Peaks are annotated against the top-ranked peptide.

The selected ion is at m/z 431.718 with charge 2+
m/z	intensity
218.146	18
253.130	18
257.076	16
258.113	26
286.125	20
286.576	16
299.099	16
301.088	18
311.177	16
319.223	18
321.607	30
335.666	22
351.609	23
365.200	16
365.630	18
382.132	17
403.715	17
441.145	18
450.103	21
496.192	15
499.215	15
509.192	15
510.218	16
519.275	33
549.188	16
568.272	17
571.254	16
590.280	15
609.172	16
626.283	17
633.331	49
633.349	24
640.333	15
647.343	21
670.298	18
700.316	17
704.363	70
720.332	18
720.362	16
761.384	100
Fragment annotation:
mz,ion
218.146,y2
519.275,y5
633.331,y6
704.363,y7
761.384,y8
Match: TGANSDVAK
Confidence in the match: secure, 99%
PTMs: none
Explained intensity: 30%
Cleavages seen: 5 of 8
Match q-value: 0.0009
Source protein: Molybdate-binding protein (CCNA_00331, A0A0H3C4A9)
Taxon: Caulobacter vibrioides
Neutral mass: 861.421 Da

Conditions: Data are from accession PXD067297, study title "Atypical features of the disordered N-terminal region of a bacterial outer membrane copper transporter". Derived from Caulobacter vibrioides NA1000. Recorded for this sample: strain: NA1000; medium: PYE. The digestion used trypsin. Acquisition was done on timsTOF Pro.